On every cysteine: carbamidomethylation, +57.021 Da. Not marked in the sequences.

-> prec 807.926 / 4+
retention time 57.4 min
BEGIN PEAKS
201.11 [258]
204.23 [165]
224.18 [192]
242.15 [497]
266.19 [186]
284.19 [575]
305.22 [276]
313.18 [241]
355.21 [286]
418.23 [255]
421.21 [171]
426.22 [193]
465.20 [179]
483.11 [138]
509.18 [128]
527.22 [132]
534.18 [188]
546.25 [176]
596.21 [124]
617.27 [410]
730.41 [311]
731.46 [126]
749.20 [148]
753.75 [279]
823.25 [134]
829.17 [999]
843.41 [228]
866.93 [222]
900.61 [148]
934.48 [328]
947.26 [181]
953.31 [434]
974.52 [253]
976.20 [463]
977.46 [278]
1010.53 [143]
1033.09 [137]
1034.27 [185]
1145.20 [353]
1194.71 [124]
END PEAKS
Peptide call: ISTAGTTIPVSHISSNWKENMMLLAQLTGK (fairly confident)
Monoisotopic mass: 3227.6683 Da | Intensity explained: 50% | Bonds covered: 12 of 29 | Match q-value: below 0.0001 | Organism: Bacillus subtilis | Order not fixed by the main ion series: I1-S2, T3-T6, T7-I8, P9-I13, S14-M21, G29-K30
Annotation:
BEGIN PEAKS
201.11 [258] (b2)
204.23 [165] (y2)
224.18 [192] (?)
242.15 [497] (?)
266.19 [186] (b6(2+))
284.19 [575] (b3-H2O)
305.22 [276] (y3)
313.18 [241] (?)
355.21 [286] (b4-H2O)
418.23 [255] (y4)
421.21 [171] (?)
426.22 [193] (?)
465.20 [179] (?)
483.11 [138] (?)
509.18 [128] (?)
527.22 [132] (?)
534.18 [188] (?)
546.25 [176] (y5)
596.21 [124] (?)
617.27 [410] (y6)
730.41 [311] (y7)
731.46 [126] (y7 isotope)
749.20 [148] (?)
753.75 [279] (?)
823.25 [134] (?)
829.17 [999] (y22(3+))
843.41 [228] (y8)
866.93 [222] (?)
900.61 [148] (?)
934.48 [328] (?)
947.26 [181] (?)
953.31 [434] (?)
974.52 [253] (y9)
976.20 [463] (y17(2+))
977.46 [278] (?)
1010.53 [143] (b11-H2O)
1033.09 [137] (?)
1034.27 [185] (?)
1145.20 [353] (?)
1194.71 [124] (?)
END PEAKS

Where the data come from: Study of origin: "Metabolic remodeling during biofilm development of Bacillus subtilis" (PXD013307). Organism(s): Bacillus subtilis subsp. subtilis NCIB 3610 = ATCC 6051 = DSM 10. The sample: strain: NCIB 3610; material: pellicle biofilm cells; time: 32 h. Digestion was done with trypsin. Fragmentation was done with HCD. Fragments were measured at unit resolution, so match them within 0.5 m/z.